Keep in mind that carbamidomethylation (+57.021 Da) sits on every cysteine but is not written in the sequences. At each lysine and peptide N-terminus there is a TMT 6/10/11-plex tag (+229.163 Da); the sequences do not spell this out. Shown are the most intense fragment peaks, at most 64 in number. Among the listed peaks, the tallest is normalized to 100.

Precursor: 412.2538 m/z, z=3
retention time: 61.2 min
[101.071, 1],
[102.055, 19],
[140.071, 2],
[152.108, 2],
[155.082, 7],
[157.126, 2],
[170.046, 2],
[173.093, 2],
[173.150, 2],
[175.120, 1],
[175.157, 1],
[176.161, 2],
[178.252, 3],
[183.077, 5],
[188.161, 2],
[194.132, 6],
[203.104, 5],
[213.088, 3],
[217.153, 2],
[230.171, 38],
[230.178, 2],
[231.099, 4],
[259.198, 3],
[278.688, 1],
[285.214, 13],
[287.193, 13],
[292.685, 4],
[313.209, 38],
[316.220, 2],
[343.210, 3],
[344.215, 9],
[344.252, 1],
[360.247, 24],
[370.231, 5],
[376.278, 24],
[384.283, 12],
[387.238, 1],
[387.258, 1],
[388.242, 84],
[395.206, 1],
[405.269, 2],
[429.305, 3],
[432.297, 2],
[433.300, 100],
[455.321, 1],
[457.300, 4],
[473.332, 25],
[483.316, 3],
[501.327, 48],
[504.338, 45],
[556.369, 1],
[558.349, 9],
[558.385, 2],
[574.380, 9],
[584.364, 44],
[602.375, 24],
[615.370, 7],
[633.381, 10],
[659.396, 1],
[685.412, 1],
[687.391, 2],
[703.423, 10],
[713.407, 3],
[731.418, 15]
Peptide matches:
* GTLTEAGK - almost certain, 99%
Chemical formula: C48[13C]8H97N11[15N]2O17
Calculated mass: 1233.7334 Da
Intensity explained: 78%
Bond coverage: 7 of 7
Source protein: Glutamine--tRNA ligase (glnS, B8G0E0)
Organism: Desulfitobacterium hafniense
Peak labels:
433.300,y2
388.242,b2
501.327,b3
504.338,y3
584.364,b4-H2O
230.171,intact tag
473.332,a3
602.375,b4
360.247,a2
376.278,y1
102.055,immonium E
731.418,b5
287.193,b1
703.423,a5
633.381,y4
574.380,a4
615.370,y4-H2O
370.231,b2-H2O
203.104,internal TE-CO
231.099,internal TE
483.316,b3-H2O
713.407,b5-H2O
213.088,internal TE-H2O
259.198,a1
217.153,y2++

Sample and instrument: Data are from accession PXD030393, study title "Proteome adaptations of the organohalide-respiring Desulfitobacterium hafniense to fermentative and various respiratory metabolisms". Sample species: Desulfitobacterium hafniense DCB-2. Sample details: strain: DCB-2; material: cells; extract: OFF-Gel peptide fraction; fraction: 07. Protein cleavage by trypsin. Instrument and fragmentation method: Orbitrap Fusion Lumos, HCD.